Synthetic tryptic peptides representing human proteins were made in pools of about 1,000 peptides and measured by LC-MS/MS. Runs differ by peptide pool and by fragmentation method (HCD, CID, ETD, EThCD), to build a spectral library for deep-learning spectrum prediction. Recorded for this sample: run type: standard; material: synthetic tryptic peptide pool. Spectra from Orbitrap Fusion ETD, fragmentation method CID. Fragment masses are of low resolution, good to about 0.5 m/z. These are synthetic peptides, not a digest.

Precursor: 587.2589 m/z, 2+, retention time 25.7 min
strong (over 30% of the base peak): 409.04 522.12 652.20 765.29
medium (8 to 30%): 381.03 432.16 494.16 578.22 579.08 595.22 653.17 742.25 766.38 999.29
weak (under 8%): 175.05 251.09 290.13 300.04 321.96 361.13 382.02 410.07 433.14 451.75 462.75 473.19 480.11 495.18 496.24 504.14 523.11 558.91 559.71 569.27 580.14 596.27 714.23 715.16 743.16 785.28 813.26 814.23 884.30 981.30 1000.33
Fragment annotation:
  175.05 y1
  290.13 y2
  361.13 y3
  432.16 y4
  595.22 y5
  652.20 y6
  765.29 y7
  451.75 y8 2+
  480.11 y9 2+
  409.04 b4
  522.12 b5
  742.25 b7
  813.26 b8
  884.30 b9
  999.29 b10
  504.14 b5-H2O
  981.30 b10-H2O
  381.03 a4
  494.16 a5
  714.23 a7
  410.07 b4 13C
  433.14 y4 13C
  523.11 b5 13C
  596.27 y5 13C
  653.17 y6 13C
  743.16 b7 13C
  766.38 y7 13C
  814.23 b8 13C
  1000.33 b10 13C
Peptide: C(+39.99)AGHLGYAADR
Reliability: 75%
Alternatives: none found
Observed mass: 1172.503 Da